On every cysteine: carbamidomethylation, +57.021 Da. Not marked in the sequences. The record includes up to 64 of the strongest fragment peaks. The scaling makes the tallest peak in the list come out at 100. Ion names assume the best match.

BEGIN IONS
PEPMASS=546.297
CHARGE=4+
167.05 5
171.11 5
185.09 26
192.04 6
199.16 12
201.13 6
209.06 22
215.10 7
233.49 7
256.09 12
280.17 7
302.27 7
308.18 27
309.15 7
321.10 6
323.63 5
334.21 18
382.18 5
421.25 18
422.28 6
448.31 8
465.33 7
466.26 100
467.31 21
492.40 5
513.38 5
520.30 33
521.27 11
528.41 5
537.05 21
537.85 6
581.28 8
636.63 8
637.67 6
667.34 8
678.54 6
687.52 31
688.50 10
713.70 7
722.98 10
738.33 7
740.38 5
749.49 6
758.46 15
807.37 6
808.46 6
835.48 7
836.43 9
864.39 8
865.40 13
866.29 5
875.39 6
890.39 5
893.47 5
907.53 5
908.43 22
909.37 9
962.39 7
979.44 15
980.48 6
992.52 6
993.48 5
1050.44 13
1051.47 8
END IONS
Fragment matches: 185.09 (y1), 466.26 (y4), 581.28 (y5), 992.52 (y9), 636.63 (y11^2+), 687.52 (y12^2+), 722.98 (y13^2+), 758.46 (y14^2+), 209.06 (b2), 308.18 (b3), 421.25 (b4), 520.30 (b5), 667.34 (b6), 334.21 (b6^2+), 738.33 (b7), 907.53 (b17^2+), 167.05 (y1-H2O), 448.31 (y4-H2O or y8^2+), 422.28 (b4 13C), 467.31 (y4 13C), 521.27 (b5 13C)
Sequence: AHVIVM[Oxidation]AATNR[Label:13C(6)15N(4)]PNSIDPALR[Label:13C(6)15N(4)]
Estimated confidence: 99%
Also possible: none found
Modified residues: oxidation on M6, a heavy SILAC label on R11 and a heavy SILAC label on R20; Molecular formula: C80[13C]12H156N22[15N]8O28S; Share of listed intensity explained: 54%; Bonds covered: 13 of 19; Source protein: Transitional endoplasmic reticulum ATPase (VCP, P55072); Residues: 339-358; Precursor neutral mass: 2181.159 Da; Stretches of unproven order: A1-H2, N10-R11, P12-I15, A18-L19

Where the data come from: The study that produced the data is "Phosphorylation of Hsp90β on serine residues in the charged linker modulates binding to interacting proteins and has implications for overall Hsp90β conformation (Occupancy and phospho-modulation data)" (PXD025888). The sample originates from Homo sapiens. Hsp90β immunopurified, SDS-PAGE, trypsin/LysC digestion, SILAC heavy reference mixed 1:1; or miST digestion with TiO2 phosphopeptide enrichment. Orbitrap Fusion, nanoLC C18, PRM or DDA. Tandem mass spectra were obtained on Orbitrap Fusion. MS2 resolution: low (0.5 m/z tolerance).